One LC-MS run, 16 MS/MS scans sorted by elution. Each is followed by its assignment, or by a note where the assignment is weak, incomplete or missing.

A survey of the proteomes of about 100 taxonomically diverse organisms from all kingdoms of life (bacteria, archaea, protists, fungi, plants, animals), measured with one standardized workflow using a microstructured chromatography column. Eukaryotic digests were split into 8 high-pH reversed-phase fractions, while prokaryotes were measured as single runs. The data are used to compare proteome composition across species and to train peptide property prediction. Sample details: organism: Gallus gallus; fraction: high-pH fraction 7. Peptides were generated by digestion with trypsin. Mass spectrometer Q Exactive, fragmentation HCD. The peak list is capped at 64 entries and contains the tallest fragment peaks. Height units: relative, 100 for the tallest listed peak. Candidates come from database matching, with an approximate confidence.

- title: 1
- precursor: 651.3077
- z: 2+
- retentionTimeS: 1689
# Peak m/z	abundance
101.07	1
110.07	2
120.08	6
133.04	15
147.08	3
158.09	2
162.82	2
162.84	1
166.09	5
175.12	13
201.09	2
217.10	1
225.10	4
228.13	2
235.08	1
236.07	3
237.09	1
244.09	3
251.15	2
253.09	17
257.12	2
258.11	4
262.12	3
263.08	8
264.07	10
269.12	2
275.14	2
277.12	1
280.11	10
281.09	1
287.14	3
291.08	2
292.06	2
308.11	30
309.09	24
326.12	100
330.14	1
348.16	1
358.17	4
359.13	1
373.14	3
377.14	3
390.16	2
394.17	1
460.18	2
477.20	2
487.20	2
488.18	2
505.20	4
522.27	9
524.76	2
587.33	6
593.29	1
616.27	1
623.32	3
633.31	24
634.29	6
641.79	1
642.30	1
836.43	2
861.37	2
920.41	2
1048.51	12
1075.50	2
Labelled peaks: H immonium at 110.07, F immonium at 120.08, a2 at 225.10, b2-H2O at 235.08, b2 at 253.09, y9++ at 524.76, y10++ at 593.29, parent-H2O++ at 641.79, parent-H2O++ 13C at 642.30, y7 at 836.43, y9 at 1048.51
ID: DHPDAFEEGRK as its M+1 isotope, probability 0.25
Precursor neutral mass: 1300.601 Da (M+1 peak)

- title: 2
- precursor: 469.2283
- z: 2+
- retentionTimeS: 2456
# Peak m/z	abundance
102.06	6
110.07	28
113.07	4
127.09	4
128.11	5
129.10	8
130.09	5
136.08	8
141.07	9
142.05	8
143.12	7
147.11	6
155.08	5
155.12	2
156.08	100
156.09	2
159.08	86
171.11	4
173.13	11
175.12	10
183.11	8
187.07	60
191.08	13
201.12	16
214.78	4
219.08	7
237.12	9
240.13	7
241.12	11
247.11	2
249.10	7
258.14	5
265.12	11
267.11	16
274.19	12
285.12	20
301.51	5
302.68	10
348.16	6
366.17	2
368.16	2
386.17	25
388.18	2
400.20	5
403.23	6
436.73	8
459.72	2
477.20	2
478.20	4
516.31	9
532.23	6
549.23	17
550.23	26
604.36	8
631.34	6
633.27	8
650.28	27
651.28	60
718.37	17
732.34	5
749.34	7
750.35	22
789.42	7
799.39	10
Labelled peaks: E immonium at 102.06, b2-CH4SO at 155.08, y1 at 175.12, a2 at 191.08, b2 at 219.08, y2 at 274.19, y3 at 403.23, parent-CH4SO++ at 436.73, y4 at 516.31, y5 at 631.34, y6 at 718.37, y7 at 789.42
ID: M[Oxidation]ASDIEVR as its M+1 isotope, probability 0.90
Mods: oxidation on M1; Chemical formula: C37H65N11O15S; Cleavages seen: 7 of 7; Precursor neutral mass: 936.442 Da (M+1 peak); Order taken from the database: none

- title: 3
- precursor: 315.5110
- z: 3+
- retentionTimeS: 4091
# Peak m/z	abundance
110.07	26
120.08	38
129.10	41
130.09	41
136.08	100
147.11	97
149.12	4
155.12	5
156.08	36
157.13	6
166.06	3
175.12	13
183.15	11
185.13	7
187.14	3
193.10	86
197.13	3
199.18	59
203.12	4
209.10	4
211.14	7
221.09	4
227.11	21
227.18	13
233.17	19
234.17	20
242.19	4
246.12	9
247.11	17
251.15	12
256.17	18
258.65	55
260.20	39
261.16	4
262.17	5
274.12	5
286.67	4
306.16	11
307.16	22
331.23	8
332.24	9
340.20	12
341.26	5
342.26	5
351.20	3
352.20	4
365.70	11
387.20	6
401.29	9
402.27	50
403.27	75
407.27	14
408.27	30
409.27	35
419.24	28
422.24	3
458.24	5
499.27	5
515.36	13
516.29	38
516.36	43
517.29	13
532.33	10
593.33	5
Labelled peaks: H immonium at 110.07, F immonium at 120.08, y1-H2O at 129.10, y1-NH3 at 130.09, y1 at 147.11, a2 at 187.14, b2-H2O at 197.13, y3 at 351.20, b3 at 352.20, y6++ at 365.70, y7++ at 422.24, y5 at 593.33
ID: TLHELGFK, probability 0.98
Mods: none; Chemical formula: C44H69N11O12; Precursor error: -1.6 ppm; Cleavages seen: 5 of 7; Precursor neutral mass: 943.511 Da; Order taken from the database: E4-L5, G6-F7

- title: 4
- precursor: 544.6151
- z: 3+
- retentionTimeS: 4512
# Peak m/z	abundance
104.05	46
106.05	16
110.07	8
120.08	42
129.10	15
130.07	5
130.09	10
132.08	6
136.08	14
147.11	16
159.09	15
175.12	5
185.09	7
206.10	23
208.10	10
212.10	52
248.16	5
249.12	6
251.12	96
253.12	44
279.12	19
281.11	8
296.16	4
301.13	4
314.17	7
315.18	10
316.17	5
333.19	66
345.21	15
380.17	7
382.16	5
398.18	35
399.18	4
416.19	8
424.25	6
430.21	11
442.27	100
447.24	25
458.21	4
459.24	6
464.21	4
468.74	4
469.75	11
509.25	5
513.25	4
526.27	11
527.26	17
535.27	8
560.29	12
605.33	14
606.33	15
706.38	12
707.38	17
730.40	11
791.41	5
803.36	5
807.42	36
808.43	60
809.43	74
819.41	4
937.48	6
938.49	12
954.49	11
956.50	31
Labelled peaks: H immonium at 110.07, F immonium at 120.08, W immonium at 159.09, y1 at 175.12, b3 at 459.24, y4 at 560.29, y6 at 730.40, b6 at 803.36
ID: WSK[Carbamidomethyl]QTDVGITHFR, probability 0.20; else [Carbamidomethyl]-WSKQTDVGITHFR, probability 0.15
The doubt is over which residue is modified.
Precursor neutral mass: 1630.823 Da

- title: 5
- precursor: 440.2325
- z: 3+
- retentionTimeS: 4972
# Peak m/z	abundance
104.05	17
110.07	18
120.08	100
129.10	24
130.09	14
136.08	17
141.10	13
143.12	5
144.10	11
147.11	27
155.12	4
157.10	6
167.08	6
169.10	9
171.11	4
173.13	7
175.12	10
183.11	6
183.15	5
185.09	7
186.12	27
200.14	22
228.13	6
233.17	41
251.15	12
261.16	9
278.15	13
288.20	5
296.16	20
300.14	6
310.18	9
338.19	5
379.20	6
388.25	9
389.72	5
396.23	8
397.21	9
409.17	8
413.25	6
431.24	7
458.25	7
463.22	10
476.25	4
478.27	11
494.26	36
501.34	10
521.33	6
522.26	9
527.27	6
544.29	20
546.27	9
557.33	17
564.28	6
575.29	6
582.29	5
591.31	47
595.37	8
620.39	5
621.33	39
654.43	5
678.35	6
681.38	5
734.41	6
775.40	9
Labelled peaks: M immonium at 104.05, y1-H2O at 129.10, y1-NH3 at 130.09, Y immonium at 136.08, y1 at 147.11, a2 at 200.14, b2 at 228.13, y5++ at 296.16, y2 at 310.18, y3-H2O at 379.20, b3-NH3 at 396.23, y3 at 397.21, b3 at 413.25, y4-H2O at 476.25, y4 at 494.26, b4-NH3 at 527.27, b4 at 544.29, y5 at 591.31, y6 at 678.35, y7 at 775.40
ID: NIK[Carbamidomethyl]MPSPPSYK, probability 0.70
Precursor neutral mass: 1317.676 Da

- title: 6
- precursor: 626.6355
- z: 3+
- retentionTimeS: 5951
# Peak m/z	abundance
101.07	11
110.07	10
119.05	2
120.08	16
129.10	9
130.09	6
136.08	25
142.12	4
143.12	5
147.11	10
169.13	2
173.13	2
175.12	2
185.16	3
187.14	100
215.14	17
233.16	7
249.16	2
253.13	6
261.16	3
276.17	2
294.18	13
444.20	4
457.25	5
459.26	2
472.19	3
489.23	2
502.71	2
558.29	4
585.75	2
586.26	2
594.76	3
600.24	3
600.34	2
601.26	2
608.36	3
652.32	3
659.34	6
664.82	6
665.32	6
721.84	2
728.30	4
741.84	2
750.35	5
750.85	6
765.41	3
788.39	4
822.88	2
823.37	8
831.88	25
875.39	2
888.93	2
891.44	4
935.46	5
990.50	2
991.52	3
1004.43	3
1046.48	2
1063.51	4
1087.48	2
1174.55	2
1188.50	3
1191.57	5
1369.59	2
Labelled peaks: Q immonium at 101.07, H immonium at 110.07, F immonium at 120.08, y1-H2O at 129.10, y1-NH3 at 130.09, Y immonium at 136.08, y1 at 147.11, a2 at 187.14, b2 at 215.14, y2-H2O at 276.17, y2 at 294.18, y3 at 457.25, y4 at 558.29, y5 at 659.34, y10++ at 664.82, y10++ 13C at 665.32, y11++ at 721.84, y12-NH3++ at 741.84, y12++ at 750.35, y12++ 13C at 750.85, y6 at 788.39, y13-H2O++ at 822.88, y13-NH3++ at 823.37, y13++ at 831.88, y7 at 935.46, y8-NH3 at 1046.48, y8 at 1063.51, y9-NH3 at 1174.55, y9 at 1191.57
ID: TLYGNHQQFETTYFK as its M+1 isotope, probability 0.99
Mods: none; Chemical formula: C87H121N21O26; Cleavages seen: 13 of 14; Precursor neutral mass: 1876.885 Da (M+1 peak); Order taken from the database: T1-L2

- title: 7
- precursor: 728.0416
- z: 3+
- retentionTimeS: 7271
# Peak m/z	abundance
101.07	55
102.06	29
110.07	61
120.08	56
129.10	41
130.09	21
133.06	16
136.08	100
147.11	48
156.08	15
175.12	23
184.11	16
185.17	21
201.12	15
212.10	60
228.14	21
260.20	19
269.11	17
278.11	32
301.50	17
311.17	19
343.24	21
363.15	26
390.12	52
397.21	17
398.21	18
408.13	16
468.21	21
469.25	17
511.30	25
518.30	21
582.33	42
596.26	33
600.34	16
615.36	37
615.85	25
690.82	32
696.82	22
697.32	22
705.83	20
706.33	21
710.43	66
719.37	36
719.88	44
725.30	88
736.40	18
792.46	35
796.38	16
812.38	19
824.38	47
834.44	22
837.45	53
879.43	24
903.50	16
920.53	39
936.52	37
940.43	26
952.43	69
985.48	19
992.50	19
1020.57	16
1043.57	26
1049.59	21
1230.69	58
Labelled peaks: Q immonium at 101.07, E immonium at 102.06, H immonium at 110.07, F immonium at 120.08, y1-H2O at 129.10, y1-NH3 at 130.09, y1 at 147.11, y2 at 260.20, b2 at 269.11, int. PNV at 311.17, b6++ at 363.15, b4 at 468.21, b5 at 596.26, y11++ at 615.85, b6 at 725.30, y7 at 792.46, a7 at 796.38, b7 at 824.38, y8-NH3 at 903.50, y8 at 920.53, b8 at 952.43, y11 at 1230.69
ID: HMAQQEVQPNVQTFNAVLK, probability 0.99
Mods: none; Chemical formula: C95H152N28O29S; Precursor error: +1.3 ppm; Cleavages seen: 10 of 18; Precursor neutral mass: 2181.103 Da; Order taken from the database: H1-M2, A3-Q4, P9-V11, T13-V17

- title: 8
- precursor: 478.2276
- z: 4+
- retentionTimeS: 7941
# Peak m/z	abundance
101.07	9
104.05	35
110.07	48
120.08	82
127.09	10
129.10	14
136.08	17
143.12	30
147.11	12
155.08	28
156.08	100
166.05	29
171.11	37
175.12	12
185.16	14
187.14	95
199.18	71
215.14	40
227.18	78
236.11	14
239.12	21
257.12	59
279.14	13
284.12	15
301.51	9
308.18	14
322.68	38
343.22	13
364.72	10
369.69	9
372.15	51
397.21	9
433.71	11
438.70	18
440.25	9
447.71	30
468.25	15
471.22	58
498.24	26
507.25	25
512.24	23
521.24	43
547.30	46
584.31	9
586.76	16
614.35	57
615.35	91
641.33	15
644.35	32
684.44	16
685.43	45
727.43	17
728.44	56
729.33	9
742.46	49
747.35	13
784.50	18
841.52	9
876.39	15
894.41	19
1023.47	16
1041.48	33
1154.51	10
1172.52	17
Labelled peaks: M immonium at 104.05, H immonium at 110.07, F immonium at 120.08, int. PG-CO at 127.09, int. GL-CO at 143.12, int. PG at 155.08, y1 at 156.08, int. GL at 171.11, a2 at 215.14, y4++ at 236.11, y2-H2O at 239.12, y2 at 257.12, y7++ at 369.69, y3 at 372.15, b7-H2O++ at 438.70, b7++ at 447.71, y4 at 471.22, b8-H2O++ at 512.24, b8++ at 521.24, y5 at 584.31, b9++ at 586.76, y6 at 641.33, b6-H2O at 729.33, b6 at 747.35, b7-H2O at 876.39, b7 at 894.41, b8-H2O at 1023.47, b8 at 1041.48, b9-H2O at 1154.51, b9 at 1172.52
ID: ELTHHEFFMPGLVDTH, probability 0.99
Mods: none; Chemical formula: C87H124N22O25S; Precursor error: -0.8 ppm; Cleavages seen: 10 of 15; Precursor neutral mass: 1908.881 Da; Order taken from the database: E1-E6

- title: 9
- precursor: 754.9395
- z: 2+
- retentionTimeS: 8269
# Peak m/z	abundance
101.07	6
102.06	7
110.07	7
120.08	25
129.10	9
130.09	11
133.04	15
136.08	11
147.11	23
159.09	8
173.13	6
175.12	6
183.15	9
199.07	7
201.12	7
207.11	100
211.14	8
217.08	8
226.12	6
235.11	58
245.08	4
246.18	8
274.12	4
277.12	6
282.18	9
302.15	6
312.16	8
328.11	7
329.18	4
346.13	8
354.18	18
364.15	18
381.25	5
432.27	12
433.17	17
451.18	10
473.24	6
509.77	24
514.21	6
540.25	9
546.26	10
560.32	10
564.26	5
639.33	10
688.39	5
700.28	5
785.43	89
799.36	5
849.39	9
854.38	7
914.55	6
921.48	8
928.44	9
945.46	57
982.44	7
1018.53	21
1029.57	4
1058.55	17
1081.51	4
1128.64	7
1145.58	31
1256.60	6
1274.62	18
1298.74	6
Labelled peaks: Q immonium at 101.07, y1-H2O at 129.10, y1-NH3 at 130.09, y1 at 147.11, a2 at 183.15, b2 at 211.14, y2 at 246.18, b3 at 282.18, b4 at 381.25, y8 at 914.55, y9 at 1029.57, y10 at 1128.64, y12 at 1298.74
ID: PLAVVDLRPQSSVK, probability 0.80
Precursor neutral mass: 1507.864 Da

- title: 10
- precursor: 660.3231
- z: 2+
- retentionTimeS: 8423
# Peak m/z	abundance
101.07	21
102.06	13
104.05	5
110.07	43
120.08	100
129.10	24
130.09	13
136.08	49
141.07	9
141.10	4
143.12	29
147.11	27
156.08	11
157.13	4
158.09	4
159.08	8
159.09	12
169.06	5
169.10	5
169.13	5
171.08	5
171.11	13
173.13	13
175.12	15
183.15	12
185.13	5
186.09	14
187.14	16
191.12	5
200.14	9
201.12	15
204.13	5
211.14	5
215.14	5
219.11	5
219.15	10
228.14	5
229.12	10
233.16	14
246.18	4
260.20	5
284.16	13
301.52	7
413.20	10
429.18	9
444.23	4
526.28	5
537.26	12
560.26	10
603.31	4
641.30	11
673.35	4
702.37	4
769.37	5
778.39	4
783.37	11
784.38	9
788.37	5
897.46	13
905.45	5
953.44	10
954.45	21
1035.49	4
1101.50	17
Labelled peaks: Q immonium at 101.07, H immonium at 110.07, F immonium at 120.08, a2 at 158.09, b2-NH3 at 169.06, b2 at 186.09, y2-H2O at 201.12, int. FHQ at 413.20, b4 at 429.18, int. IFHQ at 526.28, int. FHQF at 560.26, y6 at 778.39, b8 at 954.45, b9 at 1101.50
ID: ANQDIFHQFIS, probability 0.75
Precursor neutral mass: 1318.632 Da

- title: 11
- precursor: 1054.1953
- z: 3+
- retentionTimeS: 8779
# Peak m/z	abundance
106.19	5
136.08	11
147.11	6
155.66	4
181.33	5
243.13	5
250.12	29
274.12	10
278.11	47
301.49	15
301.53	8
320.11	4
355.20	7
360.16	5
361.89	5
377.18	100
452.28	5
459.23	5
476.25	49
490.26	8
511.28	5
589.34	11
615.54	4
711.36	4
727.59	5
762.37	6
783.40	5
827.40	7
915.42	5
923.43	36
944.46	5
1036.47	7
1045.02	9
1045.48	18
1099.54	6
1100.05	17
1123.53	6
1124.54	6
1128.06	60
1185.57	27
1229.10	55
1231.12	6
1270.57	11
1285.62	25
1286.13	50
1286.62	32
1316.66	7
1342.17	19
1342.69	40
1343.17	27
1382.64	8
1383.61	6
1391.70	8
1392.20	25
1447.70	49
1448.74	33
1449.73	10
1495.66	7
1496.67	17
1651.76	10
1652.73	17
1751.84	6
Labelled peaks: Y immonium at 136.08, a2 at 250.12, b2 at 278.11, b3-NH3 at 360.16, b3 at 377.18, b4-NH3 at 459.23, b4 at 476.25, b5 at 589.34, y8 at 762.37, y16-H2O++ at 827.40, b9-NH3 at 944.46, y21++ at 1099.54, y21++ 13C at 1100.05, y22++ at 1128.06, y23++ at 1185.57, y24++ at 1229.10, y25++ at 1285.62, y26++ at 1342.17, y27++ at 1391.70, y27++ 13C at 1392.20, y14 at 1447.70
ID: NYVVIISDGPTINTSHPPQISYTGPSSTGR as its M+2 isotope, probability 0.90
Mods: none; Chemical formula: C138H216N38O47; Cleavages seen: 10 of 29; Precursor neutral mass: 3159.564 Da (M+2 peak); Order taken from the database: N1-Y2, P10-H16, P17-Y22, T23-R30

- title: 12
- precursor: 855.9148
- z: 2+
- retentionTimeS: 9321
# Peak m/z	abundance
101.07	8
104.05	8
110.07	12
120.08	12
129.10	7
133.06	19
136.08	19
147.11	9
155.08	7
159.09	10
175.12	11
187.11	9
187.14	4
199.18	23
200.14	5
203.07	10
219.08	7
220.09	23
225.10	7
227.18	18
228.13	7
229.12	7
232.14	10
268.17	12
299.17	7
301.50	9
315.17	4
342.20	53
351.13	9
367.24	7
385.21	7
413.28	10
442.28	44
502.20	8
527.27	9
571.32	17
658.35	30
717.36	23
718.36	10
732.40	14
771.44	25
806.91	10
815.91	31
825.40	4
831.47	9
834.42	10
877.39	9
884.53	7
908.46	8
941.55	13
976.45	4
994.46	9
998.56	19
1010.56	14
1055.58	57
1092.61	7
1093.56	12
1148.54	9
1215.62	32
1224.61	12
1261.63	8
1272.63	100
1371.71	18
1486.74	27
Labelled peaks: a1 at 101.07, M immonium at 104.05, y1 at 133.06, Y immonium at 136.08, y2-NH3 at 203.07, y2 at 220.09, b3 at 299.17, y3 at 351.13, y7 at 717.36, y8 at 877.39, b9 at 994.46, b11 at 1148.54, b12 at 1261.63
ID: QGLYSSVVC[Carbamidomethyl]PGLVMSN, probability 0.98
Mods: carbamidomethylation on C9; Chemical formula: C73H119N19O24S2; Precursor error: +2.0 ppm; Cleavages seen: 8 of 15; Precursor neutral mass: 1709.815 Da; Order taken from the database: Q1-L3, Y4-V8, P10-G11

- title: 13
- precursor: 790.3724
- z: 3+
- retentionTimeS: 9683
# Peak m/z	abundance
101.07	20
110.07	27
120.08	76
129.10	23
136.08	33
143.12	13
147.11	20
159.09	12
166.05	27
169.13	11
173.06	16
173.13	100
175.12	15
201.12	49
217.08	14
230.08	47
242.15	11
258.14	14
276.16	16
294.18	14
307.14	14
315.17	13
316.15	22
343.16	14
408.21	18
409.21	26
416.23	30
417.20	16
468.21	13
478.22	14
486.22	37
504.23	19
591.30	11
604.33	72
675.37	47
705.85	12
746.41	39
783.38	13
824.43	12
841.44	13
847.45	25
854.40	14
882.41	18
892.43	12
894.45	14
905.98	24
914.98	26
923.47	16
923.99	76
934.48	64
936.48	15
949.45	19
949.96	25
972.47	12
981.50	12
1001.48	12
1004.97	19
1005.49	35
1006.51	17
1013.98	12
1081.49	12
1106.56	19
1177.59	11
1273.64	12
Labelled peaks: H immonium at 110.07, y1-H2O at 129.10, y1 at 147.11, b2 at 173.06, b3 at 230.08, y2-H2O at 258.14, y2 at 276.16, a4 at 315.17, b4 at 343.16, y4 at 478.22, y5 at 591.30, y12++ at 705.85, y7 at 841.44, y15++ at 892.43, y16++ at 949.45, y16++ 13C at 949.96, y8 at 972.47, y17-H2O++ at 1004.97, y17++ at 1013.98, y11 at 1273.64
ID: DGGLQ[Deamidated]NMELHGMIMLHISDEK, probability 0.35; else DGGLQN[Deamidated]MELHGMIMLHISDEK, probability 0.35; else DGGLQNMELHGMIMLHISDEK as its M+1 isotope, probability 0.25
Precursor neutral mass: 2368.095 Da

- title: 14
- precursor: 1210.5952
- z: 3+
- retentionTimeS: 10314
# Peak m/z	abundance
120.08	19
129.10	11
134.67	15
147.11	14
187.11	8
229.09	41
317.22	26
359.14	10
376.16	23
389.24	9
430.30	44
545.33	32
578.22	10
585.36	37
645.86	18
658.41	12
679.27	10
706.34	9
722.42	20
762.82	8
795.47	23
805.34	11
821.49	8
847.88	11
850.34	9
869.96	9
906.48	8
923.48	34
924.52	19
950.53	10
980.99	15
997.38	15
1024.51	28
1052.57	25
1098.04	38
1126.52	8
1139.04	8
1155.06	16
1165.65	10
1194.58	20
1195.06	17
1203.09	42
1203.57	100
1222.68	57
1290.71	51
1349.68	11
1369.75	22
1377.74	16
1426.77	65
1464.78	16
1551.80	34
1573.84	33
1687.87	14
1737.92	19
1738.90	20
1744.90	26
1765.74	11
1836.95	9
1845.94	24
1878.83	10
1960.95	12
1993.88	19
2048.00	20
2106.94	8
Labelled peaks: F immonium at 120.08, a2 at 129.10, y1 at 147.11, y3 at 389.24, y5 at 585.36, y12++ at 645.86, y6 at 722.42, b8 at 805.34, y7 at 821.49, y8 at 950.53, y12 at 1290.71, y13 at 1377.74, y14 at 1464.78, y15 at 1551.80, y17 at 1737.92, y18 at 1836.95
ID: GVGFSQNN[Deamidated]GAGSENFGLGVVSVSSSPSGVEVHPVLEK, probability 0.65; else GVGFSQN[Deamidated]NGAGSENFGLGVVSVSSSPSGVEVHPVLEK, probability 0.10; else GVGFSQNNGAGSEN[Deamidated]FGLGVVSVSSSPSGVEVHPVLEK, probability 0.05
The doubt is over which residue is modified.
Precursor neutral mass: 3628.764 Da

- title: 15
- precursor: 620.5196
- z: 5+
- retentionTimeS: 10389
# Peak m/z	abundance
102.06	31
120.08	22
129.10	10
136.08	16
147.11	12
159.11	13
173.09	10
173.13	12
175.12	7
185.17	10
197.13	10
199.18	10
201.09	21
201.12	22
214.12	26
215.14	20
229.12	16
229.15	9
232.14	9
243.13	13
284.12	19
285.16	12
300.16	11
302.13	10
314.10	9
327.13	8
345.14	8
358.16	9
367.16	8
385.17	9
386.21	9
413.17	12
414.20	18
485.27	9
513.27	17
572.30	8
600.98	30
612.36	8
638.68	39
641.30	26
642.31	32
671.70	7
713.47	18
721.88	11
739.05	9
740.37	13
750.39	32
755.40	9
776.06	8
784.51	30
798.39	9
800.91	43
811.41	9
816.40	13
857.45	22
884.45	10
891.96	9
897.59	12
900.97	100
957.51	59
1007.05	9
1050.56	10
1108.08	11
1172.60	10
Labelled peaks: E immonium at 102.06, int. AE-CO at 173.09, int. IS-CO at 173.13, y1 at 175.12, int. LT-H2O at 197.13, int. AE at 201.09, int. IS at 201.12, b3 at 214.12, int. LT at 215.14, int. EV at 229.12, int. EI at 243.13, int. DSV-H2O at 284.12, b4 at 285.16, int. VAE at 300.16, int. DSV at 302.13, int. EVE at 358.16, a5 at 386.21, b5 at 414.20, a6 at 485.27, b6 at 513.27, y15+++ at 600.98, y16+++ at 638.68, b7 at 642.31, y17+++ at 671.70, y11++ at 721.88, y19+++ at 739.05, y12++ at 750.39, b8 at 755.40, y13++ at 800.91, y14++ at 857.45, b9 at 884.45, y15-H2O++ at 891.96, y15++ at 900.97, y16++ at 957.51, y17++ at 1007.05, y18++ at 1050.56, y19++ at 1108.08, y20++ at 1172.60
ID: GGVAEVEIEDSVISLTGPHC[Carbamidomethyl]IIGRTM[Oxidation]K[Carboxymethyl]R, probability 0.65
Precursor neutral mass: 3097.562 Da

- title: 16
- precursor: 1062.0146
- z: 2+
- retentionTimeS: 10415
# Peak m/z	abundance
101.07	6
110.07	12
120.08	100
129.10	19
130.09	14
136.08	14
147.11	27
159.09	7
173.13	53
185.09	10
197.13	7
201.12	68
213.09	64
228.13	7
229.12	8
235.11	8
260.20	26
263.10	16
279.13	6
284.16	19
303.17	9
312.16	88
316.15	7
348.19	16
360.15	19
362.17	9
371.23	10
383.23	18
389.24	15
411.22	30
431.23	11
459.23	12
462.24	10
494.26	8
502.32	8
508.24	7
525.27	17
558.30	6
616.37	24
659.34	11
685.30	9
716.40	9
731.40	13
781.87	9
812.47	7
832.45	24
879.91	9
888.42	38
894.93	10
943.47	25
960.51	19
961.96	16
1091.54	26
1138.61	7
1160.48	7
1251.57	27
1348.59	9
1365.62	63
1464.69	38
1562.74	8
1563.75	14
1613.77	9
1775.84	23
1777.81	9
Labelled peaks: Q immonium at 101.07, F immonium at 120.08, y1-H2O at 129.10, y1-NH3 at 130.09, y1 at 147.11, a2 at 173.13, int. PD-CO at 185.09, b2 at 201.12, int. PD at 213.09, int. NL at 228.13, y2 at 260.20, int. PDV at 312.16, b3 at 348.19, int. FPD at 360.15, y3-H2O at 371.23, y3 at 389.24, int. PDVV at 411.22, int. FPDV at 459.23, y4 at 502.32, int. PDVVN at 525.27, y5 at 616.37, b6 at 659.34, int. PDVVNC[Carbamidomethyl] at 685.30, y6 at 731.40, y7 at 832.45, y15-NH3++ at 879.91, y15++ at 888.42, y8 at 960.51, y16++ at 961.96, y9 at 1091.54, y10 at 1251.57, y11-NH3 at 1348.59, y11 at 1365.62, y12 at 1464.69, y13 at 1563.75, y15 at 1775.84
ID: SLFPDVVNC[Carbamidomethyl]MQTDNLELK, probability 0.99
Mods: carbamidomethylation on C9; Chemical formula: C91H147N23O31S2; Precursor error: +3.4 ppm; Cleavages seen: 15 of 17; Precursor neutral mass: 2122.015 Da; Order taken from the database: S1-L2, P4-D5